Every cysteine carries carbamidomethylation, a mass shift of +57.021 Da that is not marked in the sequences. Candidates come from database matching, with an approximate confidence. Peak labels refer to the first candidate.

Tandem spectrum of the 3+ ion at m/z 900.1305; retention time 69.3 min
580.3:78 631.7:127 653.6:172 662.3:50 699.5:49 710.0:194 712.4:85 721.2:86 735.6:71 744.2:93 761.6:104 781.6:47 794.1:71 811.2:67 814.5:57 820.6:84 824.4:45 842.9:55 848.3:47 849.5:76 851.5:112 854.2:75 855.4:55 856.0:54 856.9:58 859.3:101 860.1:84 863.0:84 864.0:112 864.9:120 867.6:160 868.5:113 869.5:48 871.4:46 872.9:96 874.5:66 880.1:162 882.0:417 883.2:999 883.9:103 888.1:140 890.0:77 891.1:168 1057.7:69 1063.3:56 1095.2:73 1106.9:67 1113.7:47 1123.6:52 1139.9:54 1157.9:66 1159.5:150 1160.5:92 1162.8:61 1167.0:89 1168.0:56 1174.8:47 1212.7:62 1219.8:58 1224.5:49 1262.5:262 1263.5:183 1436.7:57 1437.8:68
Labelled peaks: y12 = 1262.5; y12^2 = 631.7; b11 = 1123.6; b13^2 = 662.3; b16^2 = 811.2; b23^2 = 1162.8; b13-H2O^2 = 653.6; b14-H2O^2 = 710.0; b18-H2O^2 = 888.1; y12 13C = 1263.5
Match: ADGTLKPVVIELSLPSDGEGDTELSR - 90%
Modifications: none
Molecular formula: C115H192N30O44
Monoisotopic mass: 2697.3709 Da
Error: -0.4 ppm
Matched intensity: 19%
Bonds covered: 5 of 25
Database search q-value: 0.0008
Order taken from the database: A1-E11, L12-S13, P15-S16, D17-E23, L24-R26

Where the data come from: The protein sample was treated with trypsin for digestion. The spectra were recorded with CID fragmentation. Fragment m/z values are accurate only to about 0.5.